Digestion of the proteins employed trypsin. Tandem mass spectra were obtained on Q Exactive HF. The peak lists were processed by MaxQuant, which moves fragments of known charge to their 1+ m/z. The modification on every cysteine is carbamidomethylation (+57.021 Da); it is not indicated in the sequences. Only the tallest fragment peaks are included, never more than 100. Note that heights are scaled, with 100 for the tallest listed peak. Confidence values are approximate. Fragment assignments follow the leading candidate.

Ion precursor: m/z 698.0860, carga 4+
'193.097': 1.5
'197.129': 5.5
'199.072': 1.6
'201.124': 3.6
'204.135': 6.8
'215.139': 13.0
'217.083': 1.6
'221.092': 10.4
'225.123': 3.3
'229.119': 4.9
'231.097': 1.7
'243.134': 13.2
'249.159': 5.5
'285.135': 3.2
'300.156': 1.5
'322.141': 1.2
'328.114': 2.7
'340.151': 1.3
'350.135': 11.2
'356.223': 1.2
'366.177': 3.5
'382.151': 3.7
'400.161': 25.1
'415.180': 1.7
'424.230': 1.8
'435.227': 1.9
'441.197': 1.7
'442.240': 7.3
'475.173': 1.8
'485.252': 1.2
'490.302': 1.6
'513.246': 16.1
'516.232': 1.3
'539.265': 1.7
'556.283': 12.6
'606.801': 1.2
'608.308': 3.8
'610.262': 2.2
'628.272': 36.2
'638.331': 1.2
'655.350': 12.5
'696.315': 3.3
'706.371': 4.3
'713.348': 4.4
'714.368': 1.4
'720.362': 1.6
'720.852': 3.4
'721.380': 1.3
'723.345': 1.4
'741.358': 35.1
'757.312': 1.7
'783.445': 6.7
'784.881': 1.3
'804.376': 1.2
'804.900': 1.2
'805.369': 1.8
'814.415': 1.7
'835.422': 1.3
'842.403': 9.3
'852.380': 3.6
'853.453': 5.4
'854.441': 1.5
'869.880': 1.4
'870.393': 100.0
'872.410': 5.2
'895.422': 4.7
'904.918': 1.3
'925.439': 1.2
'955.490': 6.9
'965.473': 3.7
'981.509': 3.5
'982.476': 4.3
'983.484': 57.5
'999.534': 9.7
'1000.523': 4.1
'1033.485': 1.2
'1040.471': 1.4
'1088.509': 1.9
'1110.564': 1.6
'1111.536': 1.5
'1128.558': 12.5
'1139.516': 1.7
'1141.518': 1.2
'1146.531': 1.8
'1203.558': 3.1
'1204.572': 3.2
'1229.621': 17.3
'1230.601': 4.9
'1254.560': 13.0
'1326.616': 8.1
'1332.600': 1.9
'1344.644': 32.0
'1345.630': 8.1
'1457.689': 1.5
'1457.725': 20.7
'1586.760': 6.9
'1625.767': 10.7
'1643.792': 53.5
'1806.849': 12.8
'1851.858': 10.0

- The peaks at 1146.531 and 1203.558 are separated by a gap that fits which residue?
  The interval measures 57.027 and matches glycine (G), residue mass 57.021.

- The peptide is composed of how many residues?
  It contains 24 residues.

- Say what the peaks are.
  193.10,YG-CO internal
199.07,DT-H2O internal
201.12,LD-CO internal
204.14,y2
215.14,LE-CO internal
217.08,DT internal
221.09,YG internal
225.12,LE-H2O internal
229.12,LD internal
231.10,TE internal
243.13,LE internal
285.14,FH internal
300.16,GEI internal
350.14,YGE internal
366.18,HLD internal
382.15,b3-H2O
400.16,b3
415.18,GEID internal
424.23,y4-H2O
442.24,y4
485.25,a4
513.25,b4
539.27,y5-NH3
556.28,y5
606.80,y11-NH3++
610.26,b5-H2O
628.27,b5
638.33,y6-NH3
655.35,y6
720.36,y13-H2O++
720.85,y13-NH3++
723.35,b12++
741.36,b6
783.45,y7
784.88,y14-H2O++
842.40,a7
852.38,b7-H2O
853.45,y8-NH3
870.39,b7
895.42,y16-NH3++
955.49,a8
965.47,b8-H2O
981.51,y9-H2O
982.48,y9-NH3
983.48,b8
999.53,y9
1110.56,y10-H2O
1111.54,y10-NH3
1128.56,y10
1146.53,b9
1203.56,b10
1204.57,b10 isotope
1229.62,y11
1326.62,y12-H2O
1332.60,b11
1344.64,y12
1457.73,y13
1586.76,y14
1625.77,y15-H2O
1643.79,y15
1806.85,y16

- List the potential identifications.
  1) DFHLDLELYGEIDTEESKVNHTGK (very strong, 99%)

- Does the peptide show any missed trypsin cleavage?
  Number missed: 1, directly after K18.

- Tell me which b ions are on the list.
  b3, b4, b5, b6, b7, b8, b9, b10, b11 and b12.

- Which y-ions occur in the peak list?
  y2, y4, y5, y6, y7, y9, y10, y11, y12, y13, y14, y15 and y16.